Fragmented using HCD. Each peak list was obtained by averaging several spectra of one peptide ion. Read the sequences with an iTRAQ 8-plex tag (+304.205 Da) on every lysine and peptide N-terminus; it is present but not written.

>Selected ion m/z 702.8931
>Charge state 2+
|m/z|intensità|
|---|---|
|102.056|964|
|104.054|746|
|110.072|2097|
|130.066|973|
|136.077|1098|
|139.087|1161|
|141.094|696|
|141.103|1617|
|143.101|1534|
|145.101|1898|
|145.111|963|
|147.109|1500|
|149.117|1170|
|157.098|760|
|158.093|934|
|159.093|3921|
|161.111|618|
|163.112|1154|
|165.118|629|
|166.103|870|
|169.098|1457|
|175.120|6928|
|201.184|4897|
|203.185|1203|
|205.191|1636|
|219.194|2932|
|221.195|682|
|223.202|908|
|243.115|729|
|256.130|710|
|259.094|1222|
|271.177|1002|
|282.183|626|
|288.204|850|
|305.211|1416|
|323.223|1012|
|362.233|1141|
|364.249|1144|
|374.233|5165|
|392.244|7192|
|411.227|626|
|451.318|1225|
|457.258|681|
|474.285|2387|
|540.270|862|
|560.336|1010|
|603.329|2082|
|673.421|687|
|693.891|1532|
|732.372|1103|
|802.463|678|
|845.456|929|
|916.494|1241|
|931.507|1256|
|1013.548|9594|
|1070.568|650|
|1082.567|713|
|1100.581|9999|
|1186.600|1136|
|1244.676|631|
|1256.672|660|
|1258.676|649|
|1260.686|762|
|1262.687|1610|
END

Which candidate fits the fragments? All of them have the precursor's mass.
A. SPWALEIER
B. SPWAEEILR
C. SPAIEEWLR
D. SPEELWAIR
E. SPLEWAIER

Answer: C (SPAIEEWLR). b and y ions matched in the spectrum: 4 for A, 5 for B, 13 for C, 5 for D and 4 for E.

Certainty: 99%
Fragment ions:
102.056 imm(E)
141.103 int. PA-CO
158.093 y1-NH3
159.093 imm(W)
169.098 int. PA
175.120 y1
259.094 int. EE
271.177 y2-NH3
282.183 int. PAI
288.204 y2
305.211 cleaved tag
364.249 a1
392.244 b1
411.227 int. PAIE
457.258 y3-NH3
474.285 y3
540.270 int. PAIEE
560.336 b3
603.329 y4
673.421 b4
693.891 prec-H2O++
732.372 y5
802.463 b5
845.456 y6
916.494 y7
931.507 b6
1013.548 y8